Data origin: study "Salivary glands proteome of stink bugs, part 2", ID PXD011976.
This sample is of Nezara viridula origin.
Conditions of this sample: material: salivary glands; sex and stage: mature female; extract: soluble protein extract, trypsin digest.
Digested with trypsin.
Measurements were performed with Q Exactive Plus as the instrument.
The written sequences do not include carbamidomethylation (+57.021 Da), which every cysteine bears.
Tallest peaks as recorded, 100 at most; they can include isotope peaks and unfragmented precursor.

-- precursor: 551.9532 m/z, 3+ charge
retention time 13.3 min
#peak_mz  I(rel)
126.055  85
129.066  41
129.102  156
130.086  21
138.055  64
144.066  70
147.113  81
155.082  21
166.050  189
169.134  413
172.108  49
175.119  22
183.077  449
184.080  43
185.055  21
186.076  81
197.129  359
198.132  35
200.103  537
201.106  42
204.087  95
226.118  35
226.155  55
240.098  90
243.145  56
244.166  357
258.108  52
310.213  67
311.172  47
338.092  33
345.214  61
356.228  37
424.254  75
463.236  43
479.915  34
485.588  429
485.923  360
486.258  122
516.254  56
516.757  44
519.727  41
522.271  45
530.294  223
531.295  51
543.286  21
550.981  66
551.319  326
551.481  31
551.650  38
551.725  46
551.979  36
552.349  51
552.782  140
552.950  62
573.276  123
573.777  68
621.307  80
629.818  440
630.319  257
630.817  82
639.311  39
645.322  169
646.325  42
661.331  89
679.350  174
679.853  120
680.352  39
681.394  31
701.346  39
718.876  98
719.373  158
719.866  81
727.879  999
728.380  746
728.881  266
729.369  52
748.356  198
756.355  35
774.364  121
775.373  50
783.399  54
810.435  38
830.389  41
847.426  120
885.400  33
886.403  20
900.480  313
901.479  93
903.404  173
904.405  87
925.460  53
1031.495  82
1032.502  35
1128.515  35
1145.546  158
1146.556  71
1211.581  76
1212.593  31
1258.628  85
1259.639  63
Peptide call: AQPVINKEEN(+0.98)GQTPK - 99%
Monoisotopic mass: 1652.8370 Da
Precursor error: +0.5 ppm
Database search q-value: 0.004
Organism: Nezara viridula
Order not shown by the fragments: A1-Q2, G11-Q12
Matched peaks: 147.113 y1 | 244.166 y2 | 345.214 y3 | 530.294 y5 | 645.322 y6 | 774.364 y7 | 903.404 y8 | 1031.495 y9 | 516.254 y9++ | 1145.546 y10 | 573.276 y10++ | 1258.628 y11 | 629.818 y11++ | 679.350 y12++ | 727.879 y13++ | 485.588 y13+++ | 200.103 b2 | 129.102 y1-H2O | 130.086 y1-NH3 | 226.155 y2-H2O | 756.355 y7-H2O | 885.400 y8-H2O | 1128.515 y10-NH3 | 621.307 y11-NH3++ | 718.876 y13-H2O++ | 783.399 y14-NH3++ | 183.077 b2-NH3 | 172.108 a2 | 169.134 internal-PV-CO | 197.129 internal-PV | 226.118 internal-QP | 243.145 internal-NK | 310.213 internal-PVI | 356.228 internal-INK | 424.254 internal-PVIN | 552.349 internal-PVINK | 681.394 internal-PVINKE | 184.080 b2-NH3 iso1 | 198.132 internal-PV iso1 | 201.106 b2 iso1 | 485.923 y13+++ iso1 | 486.258 y13+++ iso2 | 516.757 y9++ iso1 | 531.295 y5 iso1 | 573.777 y10++ iso1 | 630.319 y11++ iso1 | 630.817 y11++ iso2 | 646.325 y6 iso1 | 679.853 y12++ iso1 | 680.352 y12++ iso2 | 719.373 y13-H2O++ iso1 | 728.380 y13++ iso1 | 728.881 y13++ iso2 | 775.373 y7 iso1 | 886.403 y8-H2O iso1 | 904.405 y8 iso1 | 1032.502 y9 iso1 | 1146.556 y10 iso1 | 1259.639 y11 iso1